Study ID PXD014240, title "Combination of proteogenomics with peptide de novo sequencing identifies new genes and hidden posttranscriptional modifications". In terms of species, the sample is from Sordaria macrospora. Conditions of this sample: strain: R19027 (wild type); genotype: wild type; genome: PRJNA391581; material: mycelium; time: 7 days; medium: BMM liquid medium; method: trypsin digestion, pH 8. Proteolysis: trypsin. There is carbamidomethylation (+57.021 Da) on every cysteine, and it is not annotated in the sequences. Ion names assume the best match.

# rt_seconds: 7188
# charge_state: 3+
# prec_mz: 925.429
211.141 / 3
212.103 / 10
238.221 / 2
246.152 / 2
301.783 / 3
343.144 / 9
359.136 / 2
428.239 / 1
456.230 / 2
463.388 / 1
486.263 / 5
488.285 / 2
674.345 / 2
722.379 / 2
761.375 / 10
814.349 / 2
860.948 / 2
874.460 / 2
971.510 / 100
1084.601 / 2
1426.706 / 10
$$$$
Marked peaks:
- y2, 246.15
- y4, 488.29
- y6, 674.35
- y7, 761.38
- y8, 874.46
- y9, 971.51
- y9 2+, 486.26
- y10, 1084.60
- internal PN, 212.10
- internal PNM, 343.14
ID: DTNSYSFM[+15.9949]WSIPNMIPLSADEIAR
Confidence: 50%
Not ruled out: DTNSYSFMWSIPNM[+15.9949]IPLSADEIAR (40%)